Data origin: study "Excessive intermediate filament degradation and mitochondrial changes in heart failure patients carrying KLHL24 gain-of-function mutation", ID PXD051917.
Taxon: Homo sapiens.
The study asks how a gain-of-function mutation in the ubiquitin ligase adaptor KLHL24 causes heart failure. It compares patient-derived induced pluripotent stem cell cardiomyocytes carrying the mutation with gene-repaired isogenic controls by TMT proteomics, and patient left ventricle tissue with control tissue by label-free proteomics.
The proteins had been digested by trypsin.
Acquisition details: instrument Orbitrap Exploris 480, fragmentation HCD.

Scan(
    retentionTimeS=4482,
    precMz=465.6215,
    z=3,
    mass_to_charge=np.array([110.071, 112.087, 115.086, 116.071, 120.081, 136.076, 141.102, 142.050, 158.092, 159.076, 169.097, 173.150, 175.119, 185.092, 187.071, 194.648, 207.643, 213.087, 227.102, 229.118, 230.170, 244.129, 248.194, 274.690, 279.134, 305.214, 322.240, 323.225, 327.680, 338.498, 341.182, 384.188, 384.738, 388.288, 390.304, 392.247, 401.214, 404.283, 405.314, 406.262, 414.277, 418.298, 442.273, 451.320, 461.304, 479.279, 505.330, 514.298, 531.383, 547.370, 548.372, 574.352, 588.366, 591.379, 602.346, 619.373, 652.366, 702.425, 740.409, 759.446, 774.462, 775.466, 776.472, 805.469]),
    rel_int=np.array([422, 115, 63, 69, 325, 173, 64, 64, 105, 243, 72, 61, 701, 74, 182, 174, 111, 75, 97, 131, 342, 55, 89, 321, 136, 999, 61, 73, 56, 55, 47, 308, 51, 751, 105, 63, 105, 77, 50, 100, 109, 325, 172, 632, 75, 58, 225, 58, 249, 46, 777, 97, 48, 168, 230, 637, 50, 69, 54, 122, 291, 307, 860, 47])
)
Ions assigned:
y1+: 451.320
y2+: 548.372
y2++: 274.690
b1+: 418.298
b3+: 619.373
b3-NH3+: 602.346
a1+: 390.304
a3+: 591.379
cleaved tag: 305.214
Best hit: (+304.21)-LNSIDPK(+304.21)
Estimated confidence: 0.70
Other possibilities: none close
Neutral mass: 1393.843 Da